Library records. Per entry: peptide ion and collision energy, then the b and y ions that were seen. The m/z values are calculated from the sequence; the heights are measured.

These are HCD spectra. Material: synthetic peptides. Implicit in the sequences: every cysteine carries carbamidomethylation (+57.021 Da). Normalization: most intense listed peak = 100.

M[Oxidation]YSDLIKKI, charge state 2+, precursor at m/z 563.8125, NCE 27
132.102 9 y(1)
260.197 70 y(2)
311.106 53 b(2)
388.292 49 y(3)
398.138 15 b(3)
408.763 6 y(7)²⁺
490.295 4 y(8)²⁺
498.265 35 b(8)²⁺
501.376 14 y(4)
513.165 25 b(4)
614.460 19 y(5)
626.249 35 b(5)
729.487 24 y(6)
739.333 28 b(6)
816.519 100 y(7)
867.428 5 b(7)
979.582 24 y(8)
995.523 6 b(8)

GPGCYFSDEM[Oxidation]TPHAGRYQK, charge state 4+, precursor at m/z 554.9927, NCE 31
147.113 17 y(1)
155.081 18 b(2)
212.103 11 b(3)
372.134 34 b(4)
430.230 16 y(7)²⁺
478.757 51 y(8)²⁺
512.568 5 y(13)³⁺
529.281 18 y(9)²⁺
535.197 77 b(5)
602.798 39 y(10)²⁺
651.357 13 y(5)
667.320 55 y(11)²⁺
682.265 15 b(6)
722.394 20 y(6)
724.833 66 y(12)²⁺
768.349 100 y(13)²⁺
841.883 13 y(14)²⁺
859.453 8 y(7)
884.324 7 b(8)
890.364 5 b(16)²⁺
956.506 27 y(8)
1057.554 6 y(9)

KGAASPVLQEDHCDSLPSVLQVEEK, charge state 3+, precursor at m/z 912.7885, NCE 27
110.071 8 Imm-H
147.113 8 y(1)
186.124 3 b(2)
276.155 16 y(2)
328.198 12 b(4)
405.198 12 y(3)
415.230 18 b(5)
504.266 14 y(4)
514.785 6 y(9)²⁺
611.351 5 b(7)
617.315 16 b(12)²⁺
632.325 11 y(5)
697.330 20 b(13)²⁺
724.435 9 b(8)
745.409 17 y(6)
754.844 26 b(14)²⁺
798.360 27 b(15)²⁺
820.901 15 y(14)²⁺
844.477 3 y(7)
852.494 4 b(9)
854.902 74 b(16)²⁺
878.415 11 y(15)²⁺
903.428 7 b(17)²⁺
931.509 4 y(8)
942.936 6 y(16)²⁺
946.944 9 b(18)²⁺
981.536 8 b(10)
996.478 14 b(19)²⁺
1006.965 3 y(17)²⁺
1028.562 100 y(9)
1053.020 15 b(20)²⁺
1063.507 7 y(18)²⁺
1096.563 16 b(11)
1117.050 13 b(21)²⁺
1141.646 7 y(10)
1161.568 27 y(20)²⁺
1166.584 6 b(22)²⁺
1205.084 13 y(21)²⁺
1228.678 12 y(11)
1231.105 5 b(23)²⁺
1240.602 8 y(22)²⁺
1276.121 6 y(23)²⁺
1295.626 9 b(24)²⁺
1304.632 25 y(24)²⁺
1343.705 9 y(12)
1503.736 9 y(13)
1708.796 3 b(16)

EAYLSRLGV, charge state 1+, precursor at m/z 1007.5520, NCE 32
201.087 21 b(2)
288.192 11 y(3)
364.150 87 b(3)
444.293 12 y(4)
477.234 25 b(4)
531.325 15 y(5)
564.266 9 b(5)
644.409 11 y(6)
720.367 87 b(6)
807.472 7 y(7)
833.452 14 b(7)
878.509 100 y(8)
890.473 27 b(8)

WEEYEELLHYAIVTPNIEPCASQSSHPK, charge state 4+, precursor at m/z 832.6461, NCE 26
244.166 9 y(2)
316.129 23 b(2)
445.172 9 b(3)
549.753 89 y(10)²⁺
555.289 15 y(5)
732.328 7 b(11)²⁺
770.379 10 y(7)
776.365 35 y(14)²⁺
788.870 15 b(12)²⁺
826.888 10 y(15)²⁺
841.416 7 y(8)
876.423 9 y(16)²⁺
888.928 18 b(14)²⁺
1001.447 5 y(9)
1004.818 14 y(26)³⁺
1050.015 10 y(19)²⁺
1098.500 100 y(10)
1227.542 9 y(11)
1360.671 11 y(24)²⁺
1576.732 7 b(12)
1675.800 7 b(13)

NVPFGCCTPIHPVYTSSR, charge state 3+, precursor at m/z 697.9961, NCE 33
175.119 10 y(1)
214.119 14 b(2)
262.151 1 y(2)
311.171 2 b(3)
349.183 2 y(3)
405.211 13 y(7)²⁺
450.231 8 y(4)
473.741 8 y(8)²⁺
515.261 5 b(5)
578.809 8 y(10)²⁺
613.294 19 y(5)
629.333 6 y(11)²⁺
709.348 10 y(12)²⁺
712.362 5 y(6)
789.364 6 y(13)²⁺
809.415 100 y(7)
817.874 38 y(14)²⁺
821.879 1 b(14)²⁺
891.409 25 y(15)²⁺
939.935 34 y(16)²⁺
946.474 26 y(8)
1156.611 36 y(10)
1257.659 7 y(11)
1417.689 2 y(12)

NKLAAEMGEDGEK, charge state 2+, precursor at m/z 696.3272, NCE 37
147.113 35 y(1)
243.145 90 b(2)
276.155 6 y(2)
314.177 11 b(6)²⁺
333.177 97 y(3)
356.229 70 b(3)
427.266 22 b(4)
448.204 63 y(4)
498.303 5 b(5)
577.246 18 y(5)
627.346 4 b(6)
634.268 72 y(6)
639.306 4 y(12)²⁺
765.308 69 y(7)
894.351 34 y(8)
965.388 60 y(9)
1036.425 100 y(10)
1149.509 57 y(11)

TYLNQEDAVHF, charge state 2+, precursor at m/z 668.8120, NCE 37
166.086 9 y(1)
265.118 51 b(2)
303.145 100 y(2)
378.202 3 b(3)
402.214 10 y(3)
423.193 6 y(7)²⁺
473.251 11 y(4)
480.215 2 y(8)²⁺
588.278 9 y(5)
717.320 10 y(6)
845.379 6 y(7)
959.422 14 y(8)
1072.506 8 y(9)

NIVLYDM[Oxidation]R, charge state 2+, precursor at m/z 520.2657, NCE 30
175.119 3 y(1)
228.134 80 b(2)
322.154 33 y(2)
327.203 32 b(3)
357.168 2 y(5)²⁺
437.181 8 y(3)
440.287 2 b(4)
600.245 40 y(4)
713.329 67 y(5)
812.397 100 y(6)
925.481 1 y(7)

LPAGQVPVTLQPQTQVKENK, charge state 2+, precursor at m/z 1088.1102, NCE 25
211.144 2 b(2)
261.156 5 y(2)
282.181 2 b(3)
390.198 6 y(3)
467.261 16 b(5)
518.293 12 y(4)
566.330 100 b(6)
617.362 3 y(5)
663.382 2 b(7)
745.420 3 y(6)
762.451 10 b(8)
805.449 13 y(14)²⁺
846.468 5 y(7)
854.983 3 y(15)²⁺
863.499 4 b(9)
919.013 2 y(16)²⁺
947.523 11 y(17)²⁺
958.036 5 b(18)²⁺
974.527 2 y(8)
976.583 12 b(10)
983.042 8 y(18)²⁺
1015.057 8 b(19)²⁺
1031.568 14 y(19)²⁺
1071.579 48 y(9)
1104.641 28 b(11)
1199.638 10 y(10)
1312.722 7 y(11)
1329.753 1 b(13)
1413.770 9 y(12)
1430.800 2 b(14)
1512.838 2 y(13)
1609.891 85 y(14)
1657.927 4 b(16)
1708.959 6 y(15)
1965.076 2 y(18)